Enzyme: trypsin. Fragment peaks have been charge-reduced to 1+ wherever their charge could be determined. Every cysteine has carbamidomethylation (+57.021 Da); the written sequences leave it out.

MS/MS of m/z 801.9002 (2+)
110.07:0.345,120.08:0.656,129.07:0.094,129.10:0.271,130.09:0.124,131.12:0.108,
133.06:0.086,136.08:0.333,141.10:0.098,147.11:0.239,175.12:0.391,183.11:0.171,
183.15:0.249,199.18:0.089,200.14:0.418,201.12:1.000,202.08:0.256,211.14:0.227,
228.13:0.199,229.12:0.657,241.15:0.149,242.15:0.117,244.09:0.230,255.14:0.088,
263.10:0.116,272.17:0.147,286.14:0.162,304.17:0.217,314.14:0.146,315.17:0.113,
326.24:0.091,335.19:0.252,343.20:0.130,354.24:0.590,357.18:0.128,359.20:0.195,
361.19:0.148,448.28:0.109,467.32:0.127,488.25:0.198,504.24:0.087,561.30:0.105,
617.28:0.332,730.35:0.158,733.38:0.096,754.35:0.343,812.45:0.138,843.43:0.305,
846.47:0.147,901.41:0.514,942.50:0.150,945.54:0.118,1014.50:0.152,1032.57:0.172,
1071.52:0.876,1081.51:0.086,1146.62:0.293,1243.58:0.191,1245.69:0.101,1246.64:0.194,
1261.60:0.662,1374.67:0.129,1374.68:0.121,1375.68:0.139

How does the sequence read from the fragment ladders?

Precursor: m/z 801.9002; charge: 2+; neutral mass: 1601.786 Da.

y series, read from the C-terminus, beginning at water plus a proton (19.018):
y1 175.12: +156.10 = R
y2 272.17: +97.05 = P
y3 359.20: +87.03 = S
y4 488.25: +129.05 = E
y6 754.35: +266.10 = a gap consistent with E + H
y7 901.41: +147.06 = F
y8 1014.50: +113.09 = L/I
y9 1071.52: +57.02 = G
y10 1261.60: +190.08 = W(+3.99)
y11 1374.68: +113.08 = L/I
How far from the last y ion to MH+? 228.11 = a gap consistent with D + L/I, or E + V, or M + P

Partial sequence: [228.11]LW[+3.9949]GLF[266.10]ESPR. Any L could be I.

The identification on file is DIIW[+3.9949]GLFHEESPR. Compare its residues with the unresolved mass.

228.11: DI, 228.111 by calculation
266.10: HE, 266.102 by calculation
Total: 1601.784 Da calculated, 1601.786 Da from the precursor.

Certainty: 0.90
Assignments: y1 at 175.12, y2 at 272.17, y3 at 359.20, y4 at 488.25, y6 at 754.35, y7 at 901.41, y8 at 1014.50, y9 at 1071.52, y10 at 1261.60, y11 at 1374.68, b2 at 229.12, y2-NH3 at 255.14, y10-H2O at 1243.58, a2 at 201.12, internal IW[+3.9949] at 304.17, internal ESP at 314.14, internal IW[+3.9949]G at 361.19, imm(H) at 110.07, imm(F) at 120.08, y11+i at 1375.68